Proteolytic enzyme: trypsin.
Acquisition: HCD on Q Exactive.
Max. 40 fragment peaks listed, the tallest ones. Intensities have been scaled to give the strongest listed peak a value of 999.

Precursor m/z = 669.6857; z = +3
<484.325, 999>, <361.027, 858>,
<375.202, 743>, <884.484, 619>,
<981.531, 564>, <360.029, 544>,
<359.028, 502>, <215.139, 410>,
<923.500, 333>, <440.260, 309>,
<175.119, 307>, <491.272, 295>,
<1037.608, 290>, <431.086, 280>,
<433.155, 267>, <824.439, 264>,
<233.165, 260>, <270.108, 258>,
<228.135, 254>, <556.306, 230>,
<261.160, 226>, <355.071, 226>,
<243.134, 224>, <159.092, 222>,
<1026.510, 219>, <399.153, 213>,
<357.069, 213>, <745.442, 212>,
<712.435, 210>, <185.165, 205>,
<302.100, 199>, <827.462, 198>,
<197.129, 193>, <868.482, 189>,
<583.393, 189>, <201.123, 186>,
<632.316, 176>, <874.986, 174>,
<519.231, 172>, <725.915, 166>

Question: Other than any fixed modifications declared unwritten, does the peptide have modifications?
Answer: No modifications to list.

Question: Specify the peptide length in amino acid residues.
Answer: Residues: 17.

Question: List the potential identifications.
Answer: ELLSKYEYPGDEVPVIR, probability 99%

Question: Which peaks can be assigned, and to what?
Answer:
175.119 → y_1 +R
484.325 → y_4 +PVI
583.393 → y_5 +V
712.435 → y_6 +E
827.462 → y_7 +D
884.484 → y_8 +G
981.531 → y_9 +P
491.272 → y_9++
243.134 → b_2 +EL
1026.510 → b_8
215.139 → a_2
270.108 → int(PGD)
302.100 → int(GDE)
399.153 → int(PGDE)

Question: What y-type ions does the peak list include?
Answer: y1, y4, y5, y6, y7, y8 and y9.

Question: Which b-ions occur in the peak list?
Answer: b2 and b8.